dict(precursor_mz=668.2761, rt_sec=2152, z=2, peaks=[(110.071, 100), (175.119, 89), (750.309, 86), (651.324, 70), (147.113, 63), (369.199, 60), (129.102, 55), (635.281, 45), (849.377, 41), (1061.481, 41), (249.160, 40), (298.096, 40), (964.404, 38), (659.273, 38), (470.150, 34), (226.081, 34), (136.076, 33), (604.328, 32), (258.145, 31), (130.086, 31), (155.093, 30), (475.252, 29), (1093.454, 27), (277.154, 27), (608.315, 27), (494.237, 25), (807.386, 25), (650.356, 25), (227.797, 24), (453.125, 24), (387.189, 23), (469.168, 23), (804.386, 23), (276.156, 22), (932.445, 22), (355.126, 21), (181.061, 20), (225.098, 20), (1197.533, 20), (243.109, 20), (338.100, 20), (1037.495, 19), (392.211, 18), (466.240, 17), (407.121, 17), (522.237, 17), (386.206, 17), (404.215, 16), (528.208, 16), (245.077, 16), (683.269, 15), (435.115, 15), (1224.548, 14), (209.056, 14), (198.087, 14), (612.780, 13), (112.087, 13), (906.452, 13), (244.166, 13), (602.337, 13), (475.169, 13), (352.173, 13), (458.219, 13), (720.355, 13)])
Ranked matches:
1) QNEDVDC(cam)AQEK: firm
Elemental formula: C51H82N16O24S; Share of listed intensity explained: 40%; Cleavages seen: 9 of 10; Residues whose order the peaks leave open: Q1-N2
Peak labels: y1-H2O (129.102) | y1-NH3 (130.086) | y1 (147.113) | b2-H2O (225.098) | b2-NH3 (226.081) | b2 (243.109) | y2-H2O (258.145) | y2 (276.156) | b3-NH3 (355.126) | y3-H2O (386.206) | y3-NH3 (387.189) | y3 (404.215) | b4-H2O (469.168) | b4-NH3 (470.150) | y4 (475.252) | y5 (635.281) | p-H2O++ (659.273) | b6-H2O (683.269) | y6 (750.309) | y7 (849.377) | y8 (964.404) | y9 (1093.454)

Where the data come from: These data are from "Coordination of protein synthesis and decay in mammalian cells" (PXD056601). The sample was prepared from Mus musculus. FASP digestion (TCEP reduction, iodoacetamide alkylation, trypsin/LysC), C18 StageTip desalting; nanoLC on 50 cm C18 column, 150 min gradient, Orbitrap Exploris 480, data-dependent HCD acquisition, label-free quantification. Enzymatic digestion was performed using trypsin. Spectra were acquired by HCD fragmentation; the instrument was Orbitrap Exploris 480.